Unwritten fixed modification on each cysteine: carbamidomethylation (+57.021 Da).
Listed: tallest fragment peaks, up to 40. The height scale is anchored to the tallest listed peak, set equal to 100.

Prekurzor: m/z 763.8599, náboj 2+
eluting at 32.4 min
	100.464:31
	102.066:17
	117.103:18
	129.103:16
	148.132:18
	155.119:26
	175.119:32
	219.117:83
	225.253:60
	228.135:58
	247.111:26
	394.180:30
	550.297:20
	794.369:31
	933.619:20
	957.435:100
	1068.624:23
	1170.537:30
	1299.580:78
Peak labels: y1 = 175.119 | b2 = 228.135 | y4 = 550.297 | y6 = 794.369 | y7 = 957.435 | y9 = 1170.537 | y10 = 1299.580
Candidate sequences:
1) VQENVYDEFVER: confident
Modifications: none
Calculated mass: 1525.7049 Da
Matched intensity: 49%
Bond coverage: 6 of 11
Termini: one end was not made by the enzyme

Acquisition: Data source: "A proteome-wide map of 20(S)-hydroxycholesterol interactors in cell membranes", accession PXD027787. The sample is from Mus musculus. Recorded for this sample: strain: NIH3T3; material: cell lysate; extract: biotinylated 20(S)-hydroxycholesterol probe pulldown. Protein cleavage by trypsin. Method used for fragmentation: HCD.